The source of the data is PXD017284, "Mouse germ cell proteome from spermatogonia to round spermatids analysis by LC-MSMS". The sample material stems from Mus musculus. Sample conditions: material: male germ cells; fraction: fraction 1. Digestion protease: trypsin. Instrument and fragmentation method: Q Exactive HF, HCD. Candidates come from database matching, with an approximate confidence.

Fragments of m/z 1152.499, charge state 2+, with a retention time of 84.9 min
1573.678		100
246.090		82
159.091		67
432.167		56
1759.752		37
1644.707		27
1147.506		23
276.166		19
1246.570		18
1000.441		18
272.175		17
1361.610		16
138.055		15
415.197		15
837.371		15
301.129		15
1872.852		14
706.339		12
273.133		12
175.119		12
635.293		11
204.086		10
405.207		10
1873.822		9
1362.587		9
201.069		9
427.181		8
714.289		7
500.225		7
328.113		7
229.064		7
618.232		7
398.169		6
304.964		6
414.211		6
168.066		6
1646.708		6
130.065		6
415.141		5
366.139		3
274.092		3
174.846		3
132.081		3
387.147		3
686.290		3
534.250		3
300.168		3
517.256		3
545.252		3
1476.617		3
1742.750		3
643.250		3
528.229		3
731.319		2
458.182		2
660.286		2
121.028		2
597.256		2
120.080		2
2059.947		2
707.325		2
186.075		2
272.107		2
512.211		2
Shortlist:
1. MNWIDAPDDVFYMATEETR - very strong
Formula: C101H146N24O34S2
Monoisotopic mass: 2302.9875 Da
Share of listed intensity explained: 83%
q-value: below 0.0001
From protein: Metastasis-associated protein MTA1 (Mta1, Q8K4B0)
Location: 648-666
Protein's organism: Mus musculus
Observed mass: 2302.983 Da
What each peak is:
y1 175.12
y2 276.17
y3 405.21
y4 534.25
y5 635.29
y6 706.34
y7 837.37
y8 1000.44
y9 1147.51
y10 1246.57
y11 1361.61
y12 1476.62
y13 1573.68
y14 1644.71
y15 1759.75
y16 1872.85
b2 246.09
b3 432.17
b4 545.25
b5 660.29
b6 731.32
y15-17 1742.75
b2-17 229.06
b3-17 415.14
b4-17 528.23
b5-17 643.25
b6-17 714.29
a4 517.26
internal-WI-28 272.18
internal-NW-28 273.13
internal-WI 300.17
internal-NW 301.13
internal-PDD 328.11
internal-NWI 414.21
internal-WID 415.20
internal-PDDV 427.18
imm F 120.08
imm W 159.09